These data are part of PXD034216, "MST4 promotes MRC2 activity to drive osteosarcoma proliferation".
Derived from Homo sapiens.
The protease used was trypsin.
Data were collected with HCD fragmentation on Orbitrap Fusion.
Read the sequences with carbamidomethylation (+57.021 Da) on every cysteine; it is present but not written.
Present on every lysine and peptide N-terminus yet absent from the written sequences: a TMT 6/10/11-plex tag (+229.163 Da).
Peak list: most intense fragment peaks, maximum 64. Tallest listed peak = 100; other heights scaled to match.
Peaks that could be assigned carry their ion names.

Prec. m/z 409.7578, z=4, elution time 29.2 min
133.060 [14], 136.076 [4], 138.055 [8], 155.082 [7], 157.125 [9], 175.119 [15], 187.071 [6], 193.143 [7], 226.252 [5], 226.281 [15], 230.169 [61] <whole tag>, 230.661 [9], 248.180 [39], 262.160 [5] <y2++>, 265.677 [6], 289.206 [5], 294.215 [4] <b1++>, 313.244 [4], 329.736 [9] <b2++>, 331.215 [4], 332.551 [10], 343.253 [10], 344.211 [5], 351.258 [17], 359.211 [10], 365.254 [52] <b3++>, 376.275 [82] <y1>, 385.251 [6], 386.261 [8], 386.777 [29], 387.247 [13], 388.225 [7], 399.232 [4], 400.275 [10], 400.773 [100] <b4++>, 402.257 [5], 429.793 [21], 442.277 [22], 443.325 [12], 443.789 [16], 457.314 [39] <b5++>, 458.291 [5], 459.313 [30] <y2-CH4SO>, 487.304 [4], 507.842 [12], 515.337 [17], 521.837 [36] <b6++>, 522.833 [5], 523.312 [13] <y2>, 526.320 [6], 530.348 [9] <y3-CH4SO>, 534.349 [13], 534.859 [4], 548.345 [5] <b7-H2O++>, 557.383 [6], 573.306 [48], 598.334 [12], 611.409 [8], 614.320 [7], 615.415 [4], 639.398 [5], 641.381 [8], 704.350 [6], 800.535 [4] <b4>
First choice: KAAALEAM[+15.9949]K
Confidence: 0.99
Not ruled out: -
Modified residues: oxidation on M8; Theoretical neutral mass: 1634.9998 Da; Precursor mass error: +1.4 ppm; Explained intensity: 46%; Cleavages seen: 8 of 8; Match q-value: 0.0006; Protein: Stress-induced-phosphoprotein 1 (STIP1, P31948); Order not fixed by the main ion series: none